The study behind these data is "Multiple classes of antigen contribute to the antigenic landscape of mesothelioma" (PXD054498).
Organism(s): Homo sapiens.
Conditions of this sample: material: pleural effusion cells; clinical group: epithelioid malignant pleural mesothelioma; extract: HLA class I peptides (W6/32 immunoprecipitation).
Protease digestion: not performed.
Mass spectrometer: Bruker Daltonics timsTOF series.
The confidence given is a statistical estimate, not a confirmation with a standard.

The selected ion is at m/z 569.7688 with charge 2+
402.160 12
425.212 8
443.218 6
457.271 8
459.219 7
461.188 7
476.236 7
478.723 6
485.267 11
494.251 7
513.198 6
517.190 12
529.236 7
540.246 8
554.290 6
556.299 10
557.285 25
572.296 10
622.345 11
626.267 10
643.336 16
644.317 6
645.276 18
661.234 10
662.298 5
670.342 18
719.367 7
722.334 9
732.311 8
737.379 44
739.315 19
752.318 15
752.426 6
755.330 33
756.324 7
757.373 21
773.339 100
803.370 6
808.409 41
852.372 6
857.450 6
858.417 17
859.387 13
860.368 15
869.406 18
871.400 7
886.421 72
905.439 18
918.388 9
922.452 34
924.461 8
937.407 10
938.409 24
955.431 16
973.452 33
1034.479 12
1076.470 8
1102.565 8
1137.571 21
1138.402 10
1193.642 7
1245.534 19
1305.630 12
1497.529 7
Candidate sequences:
  DTNADKQLSF, probability 0.99
Calculated mass: 1137.5302 Da
Precursor error: -6.3 ppm
Bonds covered: 8 of 9
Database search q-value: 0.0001
Source protein: Protein S100-A9 (S100A9, P06702)
Position in protein: 67-76
Neutral mass: 1137.523 Da
Order not fixed by the main ion series: D1-T2
Ions assigned:
| m/z | ion |
|---|---|
| 773.339 | b7 |
| 886.421 | b8 |
| 737.379 | y6 |
| 808.409 | y7 |
| 922.452 | y8 |
| 973.452 | b9 |
| 755.330 | b7-H2O |
| 905.439 | y8-NH3 |
| 869.406 | b8-NH3 |
| 645.276 | b6 |
| 858.417 | a8 |
| 955.431 | b9-H2O |
| 517.190 | b5 |
| 402.160 | b4 |
| 485.267 | internal-DKQL |
| 622.345 | y5 |
| 457.271 | internal-KQLS |
| 756.324 | b7-NH3 |
| 494.251 | y4 |
| 719.367 | y6-H2O |
| 476.236 | y4-H2O |
| 478.723 | b9-NH3++ |
| 443.218 | internal-ADKQ |